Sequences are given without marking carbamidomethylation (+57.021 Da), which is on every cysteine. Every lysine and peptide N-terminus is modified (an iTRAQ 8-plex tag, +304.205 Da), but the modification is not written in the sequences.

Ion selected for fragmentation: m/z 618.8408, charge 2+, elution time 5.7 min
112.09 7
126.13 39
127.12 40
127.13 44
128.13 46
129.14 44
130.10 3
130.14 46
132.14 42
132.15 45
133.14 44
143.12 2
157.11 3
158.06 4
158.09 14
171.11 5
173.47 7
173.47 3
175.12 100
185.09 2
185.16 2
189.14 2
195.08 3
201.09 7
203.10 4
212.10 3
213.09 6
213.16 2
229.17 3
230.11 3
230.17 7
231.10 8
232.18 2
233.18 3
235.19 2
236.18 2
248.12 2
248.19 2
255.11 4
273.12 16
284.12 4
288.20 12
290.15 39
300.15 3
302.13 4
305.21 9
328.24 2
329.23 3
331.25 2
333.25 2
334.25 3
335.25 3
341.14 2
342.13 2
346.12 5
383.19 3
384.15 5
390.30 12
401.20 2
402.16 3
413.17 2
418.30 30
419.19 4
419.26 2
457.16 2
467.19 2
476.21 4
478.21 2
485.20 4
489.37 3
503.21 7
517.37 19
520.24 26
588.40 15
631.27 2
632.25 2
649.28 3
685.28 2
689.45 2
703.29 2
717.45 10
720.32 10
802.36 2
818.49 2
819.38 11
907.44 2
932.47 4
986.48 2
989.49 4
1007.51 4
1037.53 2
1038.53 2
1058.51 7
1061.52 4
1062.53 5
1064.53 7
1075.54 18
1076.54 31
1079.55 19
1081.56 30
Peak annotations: 175.12 is y1 +R, 290.15 is y2 +D, 419.19 is y3 +E, 520.24 is y4 +T, 649.28 is y5 +E, 720.32 is y6 +A, 819.38 is y7 +V, 418.30 is b1 +L, 517.37 is b2 +V, 588.40 is b3 +A, 717.45 is b4 +E, 818.49 is b5 +T, 157.11 is y1-H2O, 158.09 is y1-NH3, 273.12 is y2-NH3, 402.16 is y3-NH3, 503.21 is y4-NH3, 631.27 is y5-H2O, 632.25 is y5-NH3, 703.29 is y6-NH3, 802.36 is y7-NH3, 390.30 is a1, 489.37 is a2, 689.45 is a4, 284.12 is int(AET-H2O), 300.15 is int(VAE), 302.13 is int(AET), 346.12 is int(TED), 401.20 is int(VAET), 112.09 is imm. R-NH3, 305.21 is whole tag
Matches: {"LVAETEDR": "almost certain"}
Formula: C45[13C]7H89N14[15N]O19
Intensity explained: 35%
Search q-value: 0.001
Precursor neutral mass: 1235.667 Da
Order not shown by the fragments: none

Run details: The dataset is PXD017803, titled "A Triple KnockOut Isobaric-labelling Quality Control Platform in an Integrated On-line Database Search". Taxon: Saccharomyces cerevisiae. Proteolytic enzyme: trypsin. How were the ions fragmented? By HCD.